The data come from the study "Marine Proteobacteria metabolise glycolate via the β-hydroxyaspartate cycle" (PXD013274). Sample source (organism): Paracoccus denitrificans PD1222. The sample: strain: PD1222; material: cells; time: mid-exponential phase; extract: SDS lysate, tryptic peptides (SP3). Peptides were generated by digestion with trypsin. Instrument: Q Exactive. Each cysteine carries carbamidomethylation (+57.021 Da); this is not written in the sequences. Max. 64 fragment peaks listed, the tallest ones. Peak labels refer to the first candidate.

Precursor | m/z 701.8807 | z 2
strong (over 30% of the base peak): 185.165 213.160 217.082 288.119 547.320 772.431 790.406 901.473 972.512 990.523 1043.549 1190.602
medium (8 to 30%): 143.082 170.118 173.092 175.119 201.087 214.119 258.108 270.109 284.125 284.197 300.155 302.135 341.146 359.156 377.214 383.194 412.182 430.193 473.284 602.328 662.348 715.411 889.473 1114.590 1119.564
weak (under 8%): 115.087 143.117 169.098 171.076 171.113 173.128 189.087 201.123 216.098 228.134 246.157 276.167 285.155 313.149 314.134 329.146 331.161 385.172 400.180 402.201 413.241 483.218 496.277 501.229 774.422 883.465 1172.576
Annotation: 185.165 = a2, 213.160 = b2, 1190.602 = y11, 972.512 = y9-H2O, 790.406 = y7, 990.523 = y9, 547.320 = y5, 889.473 = y8, 175.119 = y1, 662.348 = y6, 201.087 = internal AE, 284.197 = b3, 1119.564 = y10, 377.214 = y3, 284.125 = internal AET-H2O, 302.135 = internal AET, 173.092 = internal AE-CO, 300.155 = internal VAE, 171.113 = internal VA, 228.134 = internal VQ, 276.167 = y2, 413.241 = b4, 143.117 = internal VA-CO, 173.128 = internal TV-CO, 496.277 = b5-H2O, 400.180 = internal VQDG, 201.123 = internal TV
Proposed peptide: LVAETVQDGITTR
Conf.: 99%
Chemical formula: C59H103N17O22; Calculated monoisotopic mass: 1401.7464 Da; Matched intensity: 56%; Cleavages seen: 10 of 12; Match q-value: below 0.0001; From protein: Translocation and assembly module TamB C-terminal domain-containing protein (Pden_2678, A1B5H1); Residues: 1347-1359; Organism: Paracoccus denitrificans; Neutral mass: 1401.747 Da
Likely also present: TDAAAAEGIEGAVAR, 2+, precursor 701.35. Ions: 217.082 = b2, 246.157 = y2, 288.119 = b3, 359.156 = b4, 430.193 = b5, 473.284 = y5, 501.229 = b6, 602.328 = y6, 715.411 = y7, 772.431 = y8, 901.473 = y9, 1043.549 = y11, 1114.590 = y12